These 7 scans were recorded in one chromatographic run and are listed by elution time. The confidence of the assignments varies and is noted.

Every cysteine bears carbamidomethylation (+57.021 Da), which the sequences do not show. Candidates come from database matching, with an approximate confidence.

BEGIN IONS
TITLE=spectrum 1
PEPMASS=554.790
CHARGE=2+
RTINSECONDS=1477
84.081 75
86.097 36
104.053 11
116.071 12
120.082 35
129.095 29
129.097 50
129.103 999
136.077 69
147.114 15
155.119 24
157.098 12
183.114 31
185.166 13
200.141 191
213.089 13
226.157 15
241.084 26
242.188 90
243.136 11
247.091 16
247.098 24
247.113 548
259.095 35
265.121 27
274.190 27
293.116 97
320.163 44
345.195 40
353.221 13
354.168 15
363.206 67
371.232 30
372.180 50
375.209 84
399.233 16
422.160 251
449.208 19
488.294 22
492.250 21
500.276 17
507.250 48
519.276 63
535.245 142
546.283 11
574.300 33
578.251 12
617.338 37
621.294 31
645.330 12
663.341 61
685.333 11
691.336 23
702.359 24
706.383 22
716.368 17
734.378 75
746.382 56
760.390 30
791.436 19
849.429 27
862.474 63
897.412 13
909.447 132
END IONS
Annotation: 247.113 (y2); 422.160 (internal YEE); 200.141 (b2); 535.245 (internal YEEL); 909.447 (y7); 375.209 (y3); 734.378 (b6); 84.081 (immonium K-NH3); 136.077 (immonium Y); 363.206 (b3); 862.474 (b7); 519.276 (y8(2+)); 746.382 (y6); 372.180 (internal EEL); 345.195 (b3-H2O); 617.338 (y5); 86.097 (immonium L/I); 183.114 (b2-NH3); 621.294 (b5); 371.232 (internal ELK); 706.383 (a6); 488.294 (y4); 492.250 (b4); 500.276 (internal EELK); 716.368 (b6-H2O); 354.168 (internal EEL-H2O); 353.221 (internal ELK-H2O); 104.053 (immonium M); 546.283 (precursor-NH3(2+))
Proposed peptide: AKYEELKPM
ID confidence: 99%
Calculated mass: 1107.5634 Da
Matched intensity: 53%
Cleavage: one end was not made by the enzyme

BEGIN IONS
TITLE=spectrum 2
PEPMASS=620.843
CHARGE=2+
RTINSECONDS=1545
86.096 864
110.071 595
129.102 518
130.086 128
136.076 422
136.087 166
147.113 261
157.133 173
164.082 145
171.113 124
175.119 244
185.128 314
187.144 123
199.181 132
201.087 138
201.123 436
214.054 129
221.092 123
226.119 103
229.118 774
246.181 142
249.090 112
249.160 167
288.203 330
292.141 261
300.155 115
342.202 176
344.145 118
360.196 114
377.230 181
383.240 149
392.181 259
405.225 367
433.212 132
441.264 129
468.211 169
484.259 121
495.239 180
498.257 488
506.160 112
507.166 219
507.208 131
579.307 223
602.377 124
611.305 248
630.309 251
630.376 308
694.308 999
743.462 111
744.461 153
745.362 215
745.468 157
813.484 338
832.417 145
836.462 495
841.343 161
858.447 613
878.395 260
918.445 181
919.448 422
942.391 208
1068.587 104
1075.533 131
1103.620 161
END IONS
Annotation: 86.096 (immonium L/I); 858.447 (b8); 110.071 (immonium H); 129.102 (y1-H2O); 836.462 (y7); 498.257 (b9(2+)); 405.225 (b4); 147.113 (y1); 292.141 (b3); 745.362 (b7); 377.230 (a4); 136.087 (a1); 383.240 (y3); 164.082 (b1); 246.181 (y2); 130.086 (y1-NH3)
Proposed peptide: [+26.0157]-HGAIPENIHVK
ID confidence: 70%
Close rivals: something unlisted (prob. 30%)

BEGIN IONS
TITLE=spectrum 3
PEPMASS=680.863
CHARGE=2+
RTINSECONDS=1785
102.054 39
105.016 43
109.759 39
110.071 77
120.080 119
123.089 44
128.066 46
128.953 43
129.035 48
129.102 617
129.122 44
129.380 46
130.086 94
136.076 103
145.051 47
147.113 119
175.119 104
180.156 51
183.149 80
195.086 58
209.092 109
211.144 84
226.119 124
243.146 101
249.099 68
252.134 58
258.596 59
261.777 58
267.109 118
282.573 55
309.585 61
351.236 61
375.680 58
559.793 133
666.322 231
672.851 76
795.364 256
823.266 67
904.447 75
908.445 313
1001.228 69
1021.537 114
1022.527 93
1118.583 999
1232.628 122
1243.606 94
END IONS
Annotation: 1118.583 (y9); 908.445 (y7); 795.364 (y6); 666.322 (y5); 559.793 (y9(2+)); 226.119 (b2-NH3); 1232.628 (y10); 120.080 (immonium F); 1021.537 (y8); 175.119 (y1); 243.146 (b2); 1022.527 (b9-NH3); 211.144 (internal PI); 183.149 (internal PI-CO); 102.054 (immonium E)
Proposed peptide: KNPIIESE[+14.0157]NFR
ID confidence: 85%
Close rivals: something unlisted (prob. 15%)
Calculated mass: 1359.7147 Da
Matched intensity: 53%

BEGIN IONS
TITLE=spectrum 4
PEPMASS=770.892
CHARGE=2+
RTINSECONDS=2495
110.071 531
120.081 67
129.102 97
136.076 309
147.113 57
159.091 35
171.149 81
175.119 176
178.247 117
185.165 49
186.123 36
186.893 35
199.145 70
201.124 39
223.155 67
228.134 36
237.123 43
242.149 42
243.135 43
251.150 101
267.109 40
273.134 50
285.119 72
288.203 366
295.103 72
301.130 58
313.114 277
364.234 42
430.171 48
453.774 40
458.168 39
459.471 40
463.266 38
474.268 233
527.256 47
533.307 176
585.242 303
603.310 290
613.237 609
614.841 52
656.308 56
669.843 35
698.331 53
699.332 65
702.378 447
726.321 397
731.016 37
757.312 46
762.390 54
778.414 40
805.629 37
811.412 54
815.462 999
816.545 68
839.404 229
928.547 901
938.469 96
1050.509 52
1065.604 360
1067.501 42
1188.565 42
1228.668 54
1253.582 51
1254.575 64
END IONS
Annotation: 815.462 (y7); 928.547 (y8); 613.237 (b6); 110.071 (immonium H); 702.378 (y6); 726.321 (b7); 288.203 (y2); 1065.604 (y9); 136.076 (immonium Y); 585.242 (a6); 603.310 (y5); 313.114 (b4); 474.268 (y4); 839.404 (b8); 175.119 (y1); 533.307 (y9(2+)); 251.150 (internal HL); 938.469 (b9); 285.119 (a4); 295.103 (b4-H2O); 223.155 (internal HL-CO); 1254.575 (b12+i); 301.130 (internal YH); 811.412 (a8); 1228.668 (y10); 614.841 (y10(2+)); 1253.582 (b12); 273.134 (internal YH-CO); 243.135 (internal EL); 364.234 (internal HLL); 458.168 (b5-H2O)
Proposed peptide: GD[-18.0106]GTYHLLVEGELR
ID confidence: 70%
Close rivals: GDGT[-18.0106]YHLLVEGELR (prob. 20%); something unlisted (prob. 10%)
The site of the modification is ambiguous.

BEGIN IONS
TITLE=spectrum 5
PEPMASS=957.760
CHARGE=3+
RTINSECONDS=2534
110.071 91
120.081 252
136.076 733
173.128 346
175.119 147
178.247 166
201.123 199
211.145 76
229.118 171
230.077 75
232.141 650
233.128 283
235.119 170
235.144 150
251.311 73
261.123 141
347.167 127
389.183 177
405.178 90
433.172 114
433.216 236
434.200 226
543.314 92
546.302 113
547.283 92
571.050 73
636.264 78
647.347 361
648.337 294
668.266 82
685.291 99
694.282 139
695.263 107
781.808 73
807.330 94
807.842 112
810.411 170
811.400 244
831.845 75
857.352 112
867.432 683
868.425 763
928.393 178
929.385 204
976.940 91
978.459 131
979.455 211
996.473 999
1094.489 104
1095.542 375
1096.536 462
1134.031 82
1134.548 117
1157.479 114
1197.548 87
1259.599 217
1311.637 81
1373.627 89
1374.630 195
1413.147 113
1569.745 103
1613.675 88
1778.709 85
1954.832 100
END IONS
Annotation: 996.473 (y9); 136.076 (immonium Y); 867.432 (y8); 232.141 (y2); 1096.536 (y10+i); 1095.542 (y10); 647.347 (y6); 120.081 (immonium F); 433.216 (y4); 979.455 (y9-NH3); 929.385 (b16-H2O(2+)); 201.123 (a2); 229.118 (b2); 235.119 (internal PH); 810.411 (y7); 175.119 (y1); 978.459 (y9-H2O); 433.172 (internal PN[+0.9840]GY); 546.302 (y5); 695.263 (internal PN[+0.9840]GYFD); 685.291 (b6); 807.330 (b14(2+)); 976.940 (y17(2+)); 110.071 (immonium H); 1373.627 (y12); 1613.675 (b14); 668.266 (b6-NH3); 230.077 (internal DN)
Proposed peptide: LDNNNNPHPN[+0.9840]GYFDYVEGYTISNGR
ID confidence: 90%
Calculated mass: 2870.2532 Da
Matched intensity: 56%

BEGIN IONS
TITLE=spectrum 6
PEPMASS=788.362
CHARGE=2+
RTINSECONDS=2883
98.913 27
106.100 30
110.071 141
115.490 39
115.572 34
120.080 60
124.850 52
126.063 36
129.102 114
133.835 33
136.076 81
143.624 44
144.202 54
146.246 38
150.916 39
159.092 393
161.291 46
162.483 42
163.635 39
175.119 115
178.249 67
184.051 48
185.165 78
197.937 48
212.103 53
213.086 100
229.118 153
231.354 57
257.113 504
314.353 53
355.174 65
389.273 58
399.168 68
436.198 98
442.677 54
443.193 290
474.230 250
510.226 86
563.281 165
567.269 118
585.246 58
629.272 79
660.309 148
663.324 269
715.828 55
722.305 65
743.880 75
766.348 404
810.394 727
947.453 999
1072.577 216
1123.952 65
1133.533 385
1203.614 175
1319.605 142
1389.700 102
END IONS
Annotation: 947.453 (y7); 810.394 (y6); 257.113 (b2); 159.092 (immonium W); 1133.533 (y8); 443.193 (b3); 663.324 (y5); 474.230 (y7(2+)); 229.118 (a2); 660.309 (y9(2+)); 1319.605 (y9); 110.071 (immonium H); 567.269 (y8(2+)); 175.119 (y1); 436.198 (y3); 510.226 (internal WWH); 629.272 (b4); 120.080 (immonium F); 715.828 (y10-H2O(2+))
Proposed peptide: [+26.0157]-TEWWHFNLCTR
ID confidence: 80%
Close rivals: something unlisted (prob. 20%)

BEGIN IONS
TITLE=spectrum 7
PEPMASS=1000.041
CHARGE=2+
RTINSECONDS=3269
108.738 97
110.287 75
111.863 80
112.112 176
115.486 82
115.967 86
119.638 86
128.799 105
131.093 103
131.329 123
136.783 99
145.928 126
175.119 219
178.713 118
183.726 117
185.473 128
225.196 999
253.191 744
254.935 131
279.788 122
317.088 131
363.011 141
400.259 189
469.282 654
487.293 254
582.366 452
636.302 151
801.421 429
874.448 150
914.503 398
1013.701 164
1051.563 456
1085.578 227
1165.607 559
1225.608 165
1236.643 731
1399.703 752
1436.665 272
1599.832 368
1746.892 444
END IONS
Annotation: 225.196 (a2); 1399.703 (y12); 253.191 (b2); 1236.643 (y11); 469.282 (b4-H2O); 1165.607 (y10); 1051.563 (y9); 582.366 (b5-H2O); 1746.892 (y15); 801.421 (y7); 914.503 (y8); 1599.832 (y14); 487.293 (b4); 1085.578 (b9); 175.119 (y1); 400.259 (b3); 112.112 (a1)
Proposed peptide: [+26.0157]-LIFSLYANHLAAQQIDR
ID confidence: 85%
Close rivals: something unlisted (prob. 15%)
Calculated mass: 1998.0687 Da
Matched intensity: 74%

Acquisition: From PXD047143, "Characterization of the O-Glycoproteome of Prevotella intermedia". Species sampled: Prevotella intermedia ATCC 25611 = DSM 20706. Conditions of this sample: strain: ATCC 25611. Digestion: trypsin. Measured on Orbitrap Fusion Lumos.